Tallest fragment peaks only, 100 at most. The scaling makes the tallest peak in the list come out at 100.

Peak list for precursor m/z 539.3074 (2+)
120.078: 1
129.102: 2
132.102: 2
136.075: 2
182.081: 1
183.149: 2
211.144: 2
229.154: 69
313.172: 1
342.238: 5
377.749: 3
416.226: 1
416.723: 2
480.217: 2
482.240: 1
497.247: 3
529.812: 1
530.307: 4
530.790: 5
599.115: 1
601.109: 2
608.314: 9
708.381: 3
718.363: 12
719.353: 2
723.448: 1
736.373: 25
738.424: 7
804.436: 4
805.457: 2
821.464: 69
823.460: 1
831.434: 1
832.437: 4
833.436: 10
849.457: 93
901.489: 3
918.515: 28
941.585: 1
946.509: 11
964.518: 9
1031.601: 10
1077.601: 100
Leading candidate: (pyro)-QPDRKQLPL 99%
Explained intensity: 87%; Backbone bonds with an ion: 6 of 8; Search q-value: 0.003; Protein: Limbic system-associated membrane protein (LSAMP, Q13449); Protein positions: 6-14; Order not fixed by the main ion series: Q1-D3
Fragment ions: {"y(1)": 132.10, "y(2)-H2O": 211.14, "y(2)": 229.15, "y(3)": 342.24, "y(6)^2": 377.75, "b(7)-H2O^2": 416.23, "b(7)-NH3^2": 416.72, "b(4)": 480.22, "precursor-NH3^2": 530.79, "b(5)": 608.31, "a(6)": 708.38, "b(6)-H2O": 718.36, "b(6)-NH3": 719.35, "b(6)": 736.37, "internal PDRKQL": 738.42, "a(7)": 821.46, "b(7)-NH3": 832.44, "b(7)": 849.46, "a(8)": 918.52, "b(8)": 946.51, "precursor": 1077.60}

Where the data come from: The origin of the sample is Homo sapiens. Recorded for this sample: strain: C1R.B*07:02; material: B-lymphoblastoid cells; genotype: transfected with HLA-B*07:02; treatment: uninfected; extract: HLA class I peptides immunopurified with W6/32 antibody; fraction: pool 3. The samples were not digested with a protease. The instrument in this experiment was Q Exactive.